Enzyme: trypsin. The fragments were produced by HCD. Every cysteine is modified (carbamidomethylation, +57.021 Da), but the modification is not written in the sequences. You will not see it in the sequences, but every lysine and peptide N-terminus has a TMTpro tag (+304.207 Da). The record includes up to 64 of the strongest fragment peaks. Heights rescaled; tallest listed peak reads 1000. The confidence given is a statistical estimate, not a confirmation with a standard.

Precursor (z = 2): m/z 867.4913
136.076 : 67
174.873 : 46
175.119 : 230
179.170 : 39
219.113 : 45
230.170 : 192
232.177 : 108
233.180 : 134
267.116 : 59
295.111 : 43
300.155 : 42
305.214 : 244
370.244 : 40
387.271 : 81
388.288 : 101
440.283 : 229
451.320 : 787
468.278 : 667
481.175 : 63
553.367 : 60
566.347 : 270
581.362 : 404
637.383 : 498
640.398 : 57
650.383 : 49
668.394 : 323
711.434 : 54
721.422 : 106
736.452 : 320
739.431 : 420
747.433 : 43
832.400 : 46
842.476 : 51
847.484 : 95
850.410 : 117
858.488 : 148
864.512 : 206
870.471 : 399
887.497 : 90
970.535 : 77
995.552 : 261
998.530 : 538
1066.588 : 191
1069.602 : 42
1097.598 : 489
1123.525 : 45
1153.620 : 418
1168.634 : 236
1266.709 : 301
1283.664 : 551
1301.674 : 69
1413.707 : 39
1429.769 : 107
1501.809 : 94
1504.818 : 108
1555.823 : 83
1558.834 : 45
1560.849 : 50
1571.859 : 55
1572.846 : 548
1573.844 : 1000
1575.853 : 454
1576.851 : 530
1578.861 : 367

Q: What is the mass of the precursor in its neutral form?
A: First m/z − 1.00728, then × 2: 1732.968 Da.

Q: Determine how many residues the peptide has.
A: 10 residues in total.

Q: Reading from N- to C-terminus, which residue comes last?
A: The residue is lysine (K).

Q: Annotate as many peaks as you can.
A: 451.320 y1, 566.347 y2, 637.383 y3, 736.452 y4, 864.512 y5, 995.552 y6, 1066.588 y7, 1153.620 y8, 1266.709 y9, 468.278 b1, 581.362 b2, 668.394 b3, 739.431 b4, 870.471 b5, 998.530 b6, 1097.598 b7, 1168.634 b8, 1283.664 b9, 847.484 y5-NH3, 650.383 b3-H2O, 721.422 b4-H2O, 440.283 a1, 553.367 a2, 640.398 a3, 711.434 a4, 842.476 a5, 970.535 a6, 1069.602 a7, 858.488 parent-H2O++, 136.076 Y immonium, 305.214 whole tag

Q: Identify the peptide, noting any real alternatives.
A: YLSAMQVADK (99%)

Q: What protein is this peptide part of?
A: Beta-catenin-like protein 1 (Ctnnbl1, Q9CWL8), residues 448 to 457.

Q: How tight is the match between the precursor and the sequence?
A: Theoretical m/z = 867.4912, thus error = +0.1 ppm.

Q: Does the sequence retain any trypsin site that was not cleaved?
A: No missed sites.